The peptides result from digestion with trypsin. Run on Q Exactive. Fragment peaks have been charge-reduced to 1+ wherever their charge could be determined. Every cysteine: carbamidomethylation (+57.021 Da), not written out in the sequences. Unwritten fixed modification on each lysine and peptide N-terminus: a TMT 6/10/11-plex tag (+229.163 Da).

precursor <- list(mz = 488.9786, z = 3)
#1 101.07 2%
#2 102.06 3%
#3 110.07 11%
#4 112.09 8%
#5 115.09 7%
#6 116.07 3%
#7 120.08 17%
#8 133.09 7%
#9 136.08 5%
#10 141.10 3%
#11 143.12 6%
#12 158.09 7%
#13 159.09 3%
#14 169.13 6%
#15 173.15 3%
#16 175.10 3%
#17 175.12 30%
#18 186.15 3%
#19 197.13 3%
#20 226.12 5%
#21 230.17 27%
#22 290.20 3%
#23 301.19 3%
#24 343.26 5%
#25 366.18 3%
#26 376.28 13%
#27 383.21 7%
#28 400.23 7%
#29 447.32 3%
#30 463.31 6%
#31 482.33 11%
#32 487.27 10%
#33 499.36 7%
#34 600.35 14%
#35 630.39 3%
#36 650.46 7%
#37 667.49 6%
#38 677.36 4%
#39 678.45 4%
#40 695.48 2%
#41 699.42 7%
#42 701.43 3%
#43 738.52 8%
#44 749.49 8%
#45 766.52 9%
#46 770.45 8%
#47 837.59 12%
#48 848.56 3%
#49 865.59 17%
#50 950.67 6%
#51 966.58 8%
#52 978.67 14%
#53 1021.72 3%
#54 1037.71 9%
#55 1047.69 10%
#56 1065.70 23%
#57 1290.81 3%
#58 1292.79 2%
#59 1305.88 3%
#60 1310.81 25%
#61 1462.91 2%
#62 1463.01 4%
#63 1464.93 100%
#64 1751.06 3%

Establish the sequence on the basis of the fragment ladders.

Neutral precursor mass: 1463.914 Da, from m/z 488.9786 at charge 3+.

In the y series, reading runs from the C-terminus and begins at water plus a proton (19.018):
y1 175.12: +156.10 = R
y3 400.23: +225.11 = a mass that would fit P + Q
y4 487.27: +87.04 = S
y5 600.35: +113.08 = L/I
y6 699.42: +99.07 = V
y7 770.45: +71.03 = A
y9 966.58: +196.13 = a mass that would fit P + V
Subtracting the last y ion from MH+: 498.34 = a mass that would fit L/I + R, after taking off the terminal +229.16

b series from the N-terminal end, starting value H+ (1.007):
b1 343.26: +342.25 = L/I with the terminal +229.16
b2 499.36: +156.10 = R
b4 695.48: +196.12 = a mass that would fit P + V
b5 766.52: +71.04 = A
b6 865.59: +99.07 = V
b7 978.67: +113.08 = L/I
b8 1065.70: +87.03 = S
b10 1290.81: +225.11 = a mass that would fit P + Q
Whole peptide (MH+, less water) minus the last b ion: 156.10 = R

The steps fix LR{196.12}AVLS{225.11}R, where a mass stands for residues that they leave open. L is written for L/I.

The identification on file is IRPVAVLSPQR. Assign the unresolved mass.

PV accounts for the 196.12 gap (calc. 196.121).
PQ accounts for the 225.11 gap (calc. 225.111).
Peptide mass: 1463.914 Da (calculated).

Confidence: almost certain, 99%
Peaks accounted for: y1+ (175.12); y3+ (400.23); y4+ (487.27); y5+ (600.35); y6+ (699.42); y7+ (770.45); y9+ (966.58); b1+ (343.26); b2+ (499.36); b4+ (695.48); b5+ (766.52); b6+ (865.59); b7+ (978.67); b8+ (1065.70); b10+ (1290.81); y1-NH3+ (158.09); y3-NH3+ (383.21); b2-NH3+ (482.33); b3-NH3++ (290.20); b4-NH3+ (678.45); b5-NH3+ (749.49); b6-NH3+ (848.56); b8-H2O+ (1047.69); a4+ (667.49); a5+ (738.52); a6+ (837.59); a7+ (950.67); a8+ (1037.71); parent+ (1464.93); imm. Q (101.07); imm. R-NH3 (112.09); tag ion (230.17)